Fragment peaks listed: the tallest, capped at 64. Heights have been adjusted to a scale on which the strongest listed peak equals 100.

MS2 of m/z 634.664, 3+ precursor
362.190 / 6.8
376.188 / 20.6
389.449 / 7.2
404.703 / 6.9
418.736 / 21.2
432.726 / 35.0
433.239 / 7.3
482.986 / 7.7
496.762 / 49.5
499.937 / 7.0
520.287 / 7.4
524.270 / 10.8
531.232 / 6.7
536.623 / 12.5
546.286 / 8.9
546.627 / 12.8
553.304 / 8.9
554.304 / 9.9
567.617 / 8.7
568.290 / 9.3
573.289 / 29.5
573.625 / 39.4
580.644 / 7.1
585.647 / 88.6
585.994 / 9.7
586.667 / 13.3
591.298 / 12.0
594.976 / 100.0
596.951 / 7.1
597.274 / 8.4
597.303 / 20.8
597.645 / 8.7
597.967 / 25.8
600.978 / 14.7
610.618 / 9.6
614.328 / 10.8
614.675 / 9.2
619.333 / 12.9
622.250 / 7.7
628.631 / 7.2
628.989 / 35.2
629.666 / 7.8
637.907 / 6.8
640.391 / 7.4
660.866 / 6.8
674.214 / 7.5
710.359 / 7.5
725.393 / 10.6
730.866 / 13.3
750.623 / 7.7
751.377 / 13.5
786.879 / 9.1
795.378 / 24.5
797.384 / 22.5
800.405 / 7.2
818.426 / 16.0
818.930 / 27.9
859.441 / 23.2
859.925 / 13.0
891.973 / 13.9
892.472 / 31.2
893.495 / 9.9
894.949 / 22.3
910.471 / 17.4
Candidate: LAKEGDHLQISKEWFT
Probability correct: 0.99
Mods: none; Elemental formula: C87H132N22O26; Monoisotopic mass: 1900.9683 Da; Bond coverage: 13 of 15; From protein: Palmitoyl-protein thioesterase 1 (Ppt1, O88531); Organism: Mus musculus; Measured neutral mass: 1900.970 Da
Fragment matches: 376.19: b7++; 432.73: b8++; 496.76: b9++; 553.30: b10++; 573.29: y14+++; 573.63: y14+++ isotope; 628.99: precursor-NH3+++; 660.87: b12++; 710.36: y5; 725.39: b13++; 730.87: y12++; 751.38: b7; 786.88: y13-NH3++; 795.38: y13++; 797.38: y6; 818.43: b14++; 818.93: b14++ isotope; 859.44: y14++; 891.97: b15++; 892.47: y7-H2O; 894.95: y15++; 910.47: y7

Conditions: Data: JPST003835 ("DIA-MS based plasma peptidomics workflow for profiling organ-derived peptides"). Species of origin: Mus musculus. Sample details: material: pancreas; extract: endogenous peptide extract. The peptides were not produced by a protease digestion step. Acquisition instrument: timsTOF HT.